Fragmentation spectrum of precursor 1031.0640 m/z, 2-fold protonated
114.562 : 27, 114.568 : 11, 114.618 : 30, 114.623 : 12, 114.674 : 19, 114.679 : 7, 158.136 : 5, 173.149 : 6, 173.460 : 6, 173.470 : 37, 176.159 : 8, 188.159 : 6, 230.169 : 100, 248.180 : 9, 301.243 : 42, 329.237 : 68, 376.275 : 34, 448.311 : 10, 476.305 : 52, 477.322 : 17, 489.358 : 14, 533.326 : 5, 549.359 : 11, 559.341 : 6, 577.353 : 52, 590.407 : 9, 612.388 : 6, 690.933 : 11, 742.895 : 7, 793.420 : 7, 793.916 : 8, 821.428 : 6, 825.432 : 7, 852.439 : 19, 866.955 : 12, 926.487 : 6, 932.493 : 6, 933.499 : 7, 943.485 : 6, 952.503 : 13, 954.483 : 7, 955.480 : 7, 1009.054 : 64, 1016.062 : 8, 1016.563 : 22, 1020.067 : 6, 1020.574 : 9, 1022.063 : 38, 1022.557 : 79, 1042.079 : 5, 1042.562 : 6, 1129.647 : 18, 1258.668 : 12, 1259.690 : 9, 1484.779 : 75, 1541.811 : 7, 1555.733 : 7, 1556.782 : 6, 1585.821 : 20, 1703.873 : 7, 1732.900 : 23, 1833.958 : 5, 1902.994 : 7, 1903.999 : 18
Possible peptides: no confident match
Neutral mass: 2060.113 Da

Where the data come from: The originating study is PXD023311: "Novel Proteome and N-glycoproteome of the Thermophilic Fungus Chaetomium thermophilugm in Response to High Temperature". Species: Thermochaetoides thermophila. enzyme=trypsin. Fragmentation was carried out by HCD, with Q Exactive Plus as the instrument.